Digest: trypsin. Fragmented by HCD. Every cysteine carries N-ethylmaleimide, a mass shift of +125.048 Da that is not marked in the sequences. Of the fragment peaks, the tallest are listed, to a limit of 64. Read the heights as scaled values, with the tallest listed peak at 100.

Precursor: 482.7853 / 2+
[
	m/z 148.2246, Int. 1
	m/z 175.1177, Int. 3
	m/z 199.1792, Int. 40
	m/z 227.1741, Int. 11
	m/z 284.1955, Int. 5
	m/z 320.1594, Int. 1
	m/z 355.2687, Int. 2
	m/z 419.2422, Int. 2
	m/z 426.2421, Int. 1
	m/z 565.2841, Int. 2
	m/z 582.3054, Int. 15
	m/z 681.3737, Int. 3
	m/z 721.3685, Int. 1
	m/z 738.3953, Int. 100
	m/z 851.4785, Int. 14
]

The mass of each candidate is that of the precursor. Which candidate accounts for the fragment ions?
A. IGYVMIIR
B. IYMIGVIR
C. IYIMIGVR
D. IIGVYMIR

Option D. Matched ions (b and y): 3 for A, 3 for B, 3 for C and 9 for D.

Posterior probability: 0.99
Annotation:
175.1177 → y1
199.1792 → a2
227.1741 → b2
284.1955 → b3
320.1594 → GVY internal
419.2422 → y3
426.2421 → y7++
565.2841 → y4-NH3
582.3054 → y4
681.3737 → y5
721.3685 → y6-NH3
738.3953 → y6
851.4785 → y7